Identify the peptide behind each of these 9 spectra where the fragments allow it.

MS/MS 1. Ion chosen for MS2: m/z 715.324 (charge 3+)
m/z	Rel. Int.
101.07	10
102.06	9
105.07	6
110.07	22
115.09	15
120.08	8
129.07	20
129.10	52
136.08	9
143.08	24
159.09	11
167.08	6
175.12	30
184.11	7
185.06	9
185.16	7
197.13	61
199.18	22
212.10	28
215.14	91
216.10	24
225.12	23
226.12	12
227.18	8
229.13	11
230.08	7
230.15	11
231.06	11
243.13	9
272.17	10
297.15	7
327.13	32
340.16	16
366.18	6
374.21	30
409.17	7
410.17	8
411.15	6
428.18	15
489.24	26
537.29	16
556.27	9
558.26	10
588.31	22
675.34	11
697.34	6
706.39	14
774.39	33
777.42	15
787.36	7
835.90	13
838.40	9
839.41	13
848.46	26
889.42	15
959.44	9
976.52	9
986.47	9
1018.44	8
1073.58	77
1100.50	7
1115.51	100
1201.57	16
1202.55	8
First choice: EIDDPNDTKPEDWVDQAR isolated at M+1 (confidence 99%)
Molecular formula: C90H135N25O36; Explained intensity: 45%; Protein: Calreticulin (NCU09265, Q7SF45); Protein positions: 264-281
Fragment assignments:
y1 175.12
y3 374.21
y4 489.24
y5 588.31
y6 774.39
y7 889.42
y8 1018.44
y9 1115.51
y9^2 558.26
y13^2 787.36
y14^2 835.90
b2 243.13
y2-NH3 229.13
b2-H2O 225.12
b3-H2O 340.16
a1 102.06
a2 215.14
internal-DPN 327.13
internal-PNDT 428.18
internal-PNDTK 556.27
Imm-Q 101.07
Imm-W 159.09

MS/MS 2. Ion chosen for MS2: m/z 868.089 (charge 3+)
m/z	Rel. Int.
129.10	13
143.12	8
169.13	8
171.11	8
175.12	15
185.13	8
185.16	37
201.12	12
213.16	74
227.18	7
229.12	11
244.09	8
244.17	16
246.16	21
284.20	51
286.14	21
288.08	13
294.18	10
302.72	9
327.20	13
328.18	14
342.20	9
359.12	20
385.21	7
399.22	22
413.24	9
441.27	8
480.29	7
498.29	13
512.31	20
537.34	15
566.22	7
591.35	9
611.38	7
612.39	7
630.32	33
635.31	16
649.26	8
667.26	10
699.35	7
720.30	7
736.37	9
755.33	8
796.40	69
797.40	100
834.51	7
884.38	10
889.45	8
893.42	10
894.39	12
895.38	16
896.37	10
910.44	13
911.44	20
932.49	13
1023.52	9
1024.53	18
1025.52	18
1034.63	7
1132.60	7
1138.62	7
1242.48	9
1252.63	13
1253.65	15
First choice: QPQNDTAEAGDDLIISPVTPLT(+79.97)PK isolated at M+2 (confidence 90%)
Molecular formula: C109H179N28O43P; Explained intensity: 16%; Protein: Uncharacterized protein (NCU07192, Q1K5V2); Protein positions: 194-217
Fragment assignments:
y2 244.17
y5 635.31
y6 736.37
y8 932.49
y10 1132.60
b7 755.33
b8 884.38
b12 1242.48
y1-H2O 129.10
y3-H3PO4 327.20
y5-H3PO4 537.34
y8-H3PO4 834.51
y10-H3PO4 1034.63
b5-NH3 566.22
b6-NH3 667.26

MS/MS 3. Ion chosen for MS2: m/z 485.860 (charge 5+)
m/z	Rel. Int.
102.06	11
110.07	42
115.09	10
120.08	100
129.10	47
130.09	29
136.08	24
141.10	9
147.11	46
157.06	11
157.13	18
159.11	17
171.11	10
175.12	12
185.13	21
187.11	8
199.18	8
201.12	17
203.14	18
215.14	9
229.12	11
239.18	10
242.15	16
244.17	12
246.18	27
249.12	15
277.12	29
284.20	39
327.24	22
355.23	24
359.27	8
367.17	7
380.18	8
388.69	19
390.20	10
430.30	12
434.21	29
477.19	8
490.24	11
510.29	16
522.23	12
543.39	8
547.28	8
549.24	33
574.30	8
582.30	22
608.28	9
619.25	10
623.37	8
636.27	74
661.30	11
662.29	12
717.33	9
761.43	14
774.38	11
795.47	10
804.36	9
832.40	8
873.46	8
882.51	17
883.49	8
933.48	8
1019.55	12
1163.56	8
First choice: VSDYRNPAFELIHSHDLALVK isolated at M+1 (confidence 98%)
Molecular formula: C110H170N30O32; Explained intensity: 53%; Protein: Small ribosomal subunit protein mS29 (rsm23, Q7SD06); Protein positions: 318-338
Fragment assignments:
y1 147.11
y2 246.18
y3 359.27
y4 430.30
y5 543.39
y7 795.47
y8 882.51
y9 1019.55
y9^2 510.29
y11^2 623.37
y13^2 761.43
b2 187.11
b7 832.40
y1-H2O 129.10
y1-NH3 130.09
b6-H2O 717.33
a2 159.11
internal-ALV 284.20
internal-FEL 390.20
internal-YRN 434.21
internal-HSHD 477.19
internal-SDYR 522.23
internal-DYRN 549.24
Imm-E 102.06
Imm-H 110.07
Imm-F 120.08
Imm-Y 136.08

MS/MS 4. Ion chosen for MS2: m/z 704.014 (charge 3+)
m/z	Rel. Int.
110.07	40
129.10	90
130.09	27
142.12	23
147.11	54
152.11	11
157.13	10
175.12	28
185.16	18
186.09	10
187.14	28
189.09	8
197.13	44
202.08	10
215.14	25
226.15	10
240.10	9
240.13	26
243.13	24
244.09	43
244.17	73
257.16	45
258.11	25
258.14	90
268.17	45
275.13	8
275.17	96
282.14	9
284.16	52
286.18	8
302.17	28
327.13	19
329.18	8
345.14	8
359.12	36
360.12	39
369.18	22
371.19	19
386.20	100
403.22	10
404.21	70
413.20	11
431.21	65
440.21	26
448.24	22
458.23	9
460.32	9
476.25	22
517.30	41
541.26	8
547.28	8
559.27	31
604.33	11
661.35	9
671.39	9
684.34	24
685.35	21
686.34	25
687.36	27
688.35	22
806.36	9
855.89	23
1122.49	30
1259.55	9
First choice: LTAIVNTHHHWDHAGGNTK isolated at M+1 (confidence 98%)
Molecular formula: C92H137N31O27; Explained intensity: 27%; Protein: hydroxyacylglutathione hydrolase (NCU03749, V5IL53); Protein positions: 79-97
Fragment assignments:
y1 147.11
y5 476.25
y6 547.28
y7 684.34
y10 1122.49
y14^2 806.36
y15^2 855.89
b2 215.14
b3 286.18
y1-H2O 129.10
y1-NH3 130.09
b2-H2O 197.13
b3-H2O 268.17
a2 187.14
internal-AGG 186.09
Imm-H 110.07

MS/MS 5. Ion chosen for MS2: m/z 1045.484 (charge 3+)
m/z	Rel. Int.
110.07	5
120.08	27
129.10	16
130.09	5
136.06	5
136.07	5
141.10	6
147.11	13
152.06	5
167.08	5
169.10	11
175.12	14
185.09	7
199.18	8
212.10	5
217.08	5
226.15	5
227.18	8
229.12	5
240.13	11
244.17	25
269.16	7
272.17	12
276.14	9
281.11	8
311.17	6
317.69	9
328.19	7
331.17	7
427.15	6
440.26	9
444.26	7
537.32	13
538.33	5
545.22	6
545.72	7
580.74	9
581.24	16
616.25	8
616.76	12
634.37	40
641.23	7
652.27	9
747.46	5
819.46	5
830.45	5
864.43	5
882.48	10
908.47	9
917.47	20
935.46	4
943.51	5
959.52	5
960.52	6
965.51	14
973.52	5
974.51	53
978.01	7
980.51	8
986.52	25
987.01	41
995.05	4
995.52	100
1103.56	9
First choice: LIFQVC(+57.02)GVSSPSPSSESST(+79.97)PAATSDDVSIK isolated at M+1 (confidence 20%); alternatively LIFQVC(+57.02)GVSSPS(+79.97)PSSESSTPAATSDDVSIK isolated at M+1 (confidence 10%); alternatively LIFQVC(+57.02)GVSSPSPSSESS(+79.97)TPAATSDDVSIK isolated at M+1 (confidence 10%); alternatively LIFQVC(+57.02)GVSS(+79.97)PSPSSESSTPAATSDDVSIK isolated at M+1 (confidence 5%); alternatively something else (confidence 55%)
Too few site-determining ions to place the modification firmly.
Fragment assignments (best match):
y1 147.11
y8 864.43
y9 935.46
y11 1103.56
b2 227.18
y1-H2O 129.10
y1-NH3 130.09
b9-H2O 986.52
a2 199.18
Imm-F 120.08

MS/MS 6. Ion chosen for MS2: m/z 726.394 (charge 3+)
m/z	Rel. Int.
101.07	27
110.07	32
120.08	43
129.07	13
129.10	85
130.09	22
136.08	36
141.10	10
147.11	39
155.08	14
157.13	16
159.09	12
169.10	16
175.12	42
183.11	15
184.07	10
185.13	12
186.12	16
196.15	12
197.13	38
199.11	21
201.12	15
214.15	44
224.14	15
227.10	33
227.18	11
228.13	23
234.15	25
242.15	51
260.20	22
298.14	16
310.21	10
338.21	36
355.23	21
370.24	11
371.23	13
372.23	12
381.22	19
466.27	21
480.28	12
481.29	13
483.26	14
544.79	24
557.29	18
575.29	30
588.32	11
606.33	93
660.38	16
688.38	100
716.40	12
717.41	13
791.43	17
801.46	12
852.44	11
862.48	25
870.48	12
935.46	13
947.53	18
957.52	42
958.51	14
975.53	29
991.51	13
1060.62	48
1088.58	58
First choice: RFSPSILSSLPEAGKPGFSAK isolated at M+1 (confidence 99%)
Molecular formula: C99H158N26O29; Explained intensity: 55%; Protein: Phosphomevalonate kinase (NCU08671, Q7S8W4); Protein positions: 237-257
Fragment assignments:
y1 147.11
y6 606.33
y9 862.48
y11 1088.58
y11^2 544.79
b5 575.29
b6 688.38
b7 801.46
b9 975.53
y1-H2O 129.10
y1-NH3 130.09
y2-NH3 201.12
y6-H2O 588.32
b5-H2O 557.29
b8-H2O 870.48
b9-H2O 957.52
b9-NH3 958.51
a6 660.38
a9 947.53
internal-AG-CO 101.07
internal-AG 129.07
internal-PG 155.08
internal-GK 186.12
internal-PE-CO 199.11
internal-PE 227.10
internal-IL 227.18
internal-PEA 298.14
internal-PEAGK 483.26
Imm-F 120.08

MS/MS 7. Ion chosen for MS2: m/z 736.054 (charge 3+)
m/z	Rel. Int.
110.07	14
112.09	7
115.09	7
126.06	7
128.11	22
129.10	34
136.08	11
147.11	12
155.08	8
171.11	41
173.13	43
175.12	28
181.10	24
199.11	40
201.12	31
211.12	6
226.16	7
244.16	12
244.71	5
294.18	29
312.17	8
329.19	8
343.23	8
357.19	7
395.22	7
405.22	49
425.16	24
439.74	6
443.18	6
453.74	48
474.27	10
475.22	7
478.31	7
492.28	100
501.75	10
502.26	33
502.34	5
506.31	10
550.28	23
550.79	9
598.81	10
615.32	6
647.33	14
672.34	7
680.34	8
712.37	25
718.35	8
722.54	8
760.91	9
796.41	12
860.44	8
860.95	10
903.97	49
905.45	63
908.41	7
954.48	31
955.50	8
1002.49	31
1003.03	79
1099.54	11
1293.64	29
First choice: VTPTSQAARPPPPPQSTYPGR isolated at M+1 (confidence 99%)
Molecular formula: C97H153N29O30; Explained intensity: 53%; Protein: C2H2-type domain-containing protein (NCU04423, Q7RZ51); Protein positions: 621-641
Fragment assignments:
y1 175.12
y3 329.19
y6 680.34
y8 905.45
y9 1002.49
y9^2 501.75
y10 1099.54
y10^2 550.28
y11^2 598.81
y12 1293.64
y12^2 647.33
y14^2 760.91
y15^2 796.41
y16^2 860.44
y17^2 903.97
y18^2 954.48
y19^2 1003.03
b2 201.12
y3-NH3 312.17
y4-NH3 475.22
a2 173.13
internal-PG 155.08
internal-TP-CO 171.11
internal-TP-H2O 181.10
internal-TP 199.11
Imm-R-NH3 112.09
Imm-Y 136.08

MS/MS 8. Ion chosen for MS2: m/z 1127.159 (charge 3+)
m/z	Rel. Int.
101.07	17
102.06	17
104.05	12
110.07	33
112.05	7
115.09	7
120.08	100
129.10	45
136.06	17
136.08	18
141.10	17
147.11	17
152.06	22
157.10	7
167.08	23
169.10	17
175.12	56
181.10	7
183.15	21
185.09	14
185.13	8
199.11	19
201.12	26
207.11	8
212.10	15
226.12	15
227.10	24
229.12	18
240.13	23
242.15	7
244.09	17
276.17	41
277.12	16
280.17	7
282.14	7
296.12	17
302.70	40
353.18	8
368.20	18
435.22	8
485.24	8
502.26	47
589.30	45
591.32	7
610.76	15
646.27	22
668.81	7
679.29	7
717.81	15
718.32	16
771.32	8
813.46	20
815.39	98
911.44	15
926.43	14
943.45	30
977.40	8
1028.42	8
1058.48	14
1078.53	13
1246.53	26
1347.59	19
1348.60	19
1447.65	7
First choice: RAAS(+79.97)PTPSENEVDIAGALFNNDSDFEDNSSK isolated at M+2 (confidence 75%); alternatively RAASPT(+79.97)PSENEVDIAGALFNNDSDFEDNSSK isolated at M+2 (confidence 5%); alternatively something else (confidence 20%)
Too few site-determining ions to place the modification firmly.
Fragment assignments (best match):
y1 147.11
y4 435.22
y6 679.29
y9 1028.42
b9 977.40
b11^2 610.76
b13^2 717.81
y1-H2O 129.10
y25-H2O^2 1348.60
y27-H2O^2 1447.65
b4-H3PO4 368.20
b6-H2O 646.27
b13-H3PO4^2 668.81
Imm-E 102.06
Imm-F 120.08

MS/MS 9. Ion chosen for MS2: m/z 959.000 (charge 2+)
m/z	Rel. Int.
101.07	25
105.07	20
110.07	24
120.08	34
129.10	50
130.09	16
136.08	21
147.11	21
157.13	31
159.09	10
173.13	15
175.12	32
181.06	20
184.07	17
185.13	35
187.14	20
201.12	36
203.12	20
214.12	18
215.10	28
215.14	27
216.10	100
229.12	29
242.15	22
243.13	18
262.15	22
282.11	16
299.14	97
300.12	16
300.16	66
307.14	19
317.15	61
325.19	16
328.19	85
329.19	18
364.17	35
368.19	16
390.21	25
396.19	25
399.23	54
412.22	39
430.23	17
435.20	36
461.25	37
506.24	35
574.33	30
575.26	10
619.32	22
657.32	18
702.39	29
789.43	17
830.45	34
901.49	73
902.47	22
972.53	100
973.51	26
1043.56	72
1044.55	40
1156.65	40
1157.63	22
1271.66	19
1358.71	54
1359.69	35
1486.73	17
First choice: SQTLQSDLAAAQQLAQSR isolated at M+1 (confidence 99%)
Molecular formula: C78H134N26O30; Explained intensity: 57%; Protein: Vesicle-mediated transporter (NCU01878, Q7SHC8); Protein positions: 672-689
Fragment assignments:
y1 175.12
y2 262.15
y3 390.21
y4 461.25
y5 574.33
y6 702.39
y7 830.45
y8 901.49
y9 972.53
y10 1043.56
y11 1156.65
y12 1271.66
y13 1358.71
b2 216.10
b3 317.15
b4 430.23
b3-H2O 299.14
b3-NH3 300.12
b4-H2O 412.22
internal-LA-CO 157.13
internal-LA 185.13
internal-TL-CO 187.14
internal-DL-CO 201.12
internal-AAA 214.12
internal-TL 215.14
internal-DL 229.12
internal-LQ 242.15
internal-DLA 300.16
Imm-Q 101.07

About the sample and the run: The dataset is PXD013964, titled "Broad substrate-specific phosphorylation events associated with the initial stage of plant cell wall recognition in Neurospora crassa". This sample is of Neurospora crassa origin. Digestion protease: trypsin. The instrument in this experiment was Q Exactive.